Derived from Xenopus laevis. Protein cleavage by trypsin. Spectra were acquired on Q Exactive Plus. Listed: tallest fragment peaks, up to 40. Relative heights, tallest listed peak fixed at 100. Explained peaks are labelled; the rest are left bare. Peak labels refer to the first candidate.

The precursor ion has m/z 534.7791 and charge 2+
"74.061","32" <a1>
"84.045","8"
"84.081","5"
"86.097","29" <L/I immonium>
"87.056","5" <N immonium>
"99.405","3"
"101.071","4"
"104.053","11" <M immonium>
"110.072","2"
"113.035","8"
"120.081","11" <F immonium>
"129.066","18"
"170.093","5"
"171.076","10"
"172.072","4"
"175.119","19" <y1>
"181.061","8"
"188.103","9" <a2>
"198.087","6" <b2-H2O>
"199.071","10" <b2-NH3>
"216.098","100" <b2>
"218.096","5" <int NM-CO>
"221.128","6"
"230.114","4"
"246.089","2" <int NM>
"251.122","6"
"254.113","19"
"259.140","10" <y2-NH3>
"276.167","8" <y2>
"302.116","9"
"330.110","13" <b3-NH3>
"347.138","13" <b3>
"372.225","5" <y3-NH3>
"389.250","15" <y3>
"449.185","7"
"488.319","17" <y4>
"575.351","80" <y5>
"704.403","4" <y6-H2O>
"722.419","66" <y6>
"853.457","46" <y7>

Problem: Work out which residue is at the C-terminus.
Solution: It is arginine (R).

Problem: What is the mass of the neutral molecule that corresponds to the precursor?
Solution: 1067.544 Da, the result of (m/z minus 1.00728) times 2.

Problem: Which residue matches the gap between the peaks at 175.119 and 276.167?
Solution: Spacing 101.048 -> threonine (T), residue mass 101.048.

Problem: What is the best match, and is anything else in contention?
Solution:
- TNMFSVITR (prob. 99%)